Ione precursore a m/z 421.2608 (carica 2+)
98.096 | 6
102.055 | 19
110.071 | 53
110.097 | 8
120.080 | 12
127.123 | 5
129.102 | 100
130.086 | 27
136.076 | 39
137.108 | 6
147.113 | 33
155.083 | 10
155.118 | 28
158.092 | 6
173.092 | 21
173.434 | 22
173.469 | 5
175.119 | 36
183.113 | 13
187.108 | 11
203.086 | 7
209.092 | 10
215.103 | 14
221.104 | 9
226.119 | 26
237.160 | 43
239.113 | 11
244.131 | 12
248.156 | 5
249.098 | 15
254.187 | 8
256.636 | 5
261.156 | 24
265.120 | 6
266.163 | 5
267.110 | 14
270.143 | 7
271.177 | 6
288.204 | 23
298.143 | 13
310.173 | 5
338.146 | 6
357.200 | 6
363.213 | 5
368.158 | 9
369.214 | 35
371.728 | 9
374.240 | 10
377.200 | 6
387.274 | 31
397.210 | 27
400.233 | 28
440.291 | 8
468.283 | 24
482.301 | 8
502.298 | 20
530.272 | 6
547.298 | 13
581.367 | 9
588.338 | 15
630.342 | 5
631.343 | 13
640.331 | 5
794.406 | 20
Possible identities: {"(+26)-VKDVLNK": "fairly confident"}
Modified residues: an acetaldehyde adduct on the N-terminus
Precursor error: +0.2 ppm
Measured neutral mass: 840.507 Da
Explained peaks: 129.102 -> y1-H2O, 237.160 -> y4++, 369.214 -> b3, 147.113 -> y1, 130.086 -> y1-NH3, 468.283 -> b4, 261.156 -> y2, 588.338 -> y5, 244.131 -> y2-NH3, 374.240 -> y3, 581.367 -> b5, 440.291 -> a4, 254.187 -> b2, 98.096 -> a1

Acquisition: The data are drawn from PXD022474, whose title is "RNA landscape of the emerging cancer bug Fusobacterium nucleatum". The sample analysed here came from Fusobacterium nucleatum subsp. nucleatum ATCC 23726. Sample conditions: strain: ATCC 23726. Proteolysis: trypsin. MS instrument: Orbitrap Fusion | fragmentation: HCD.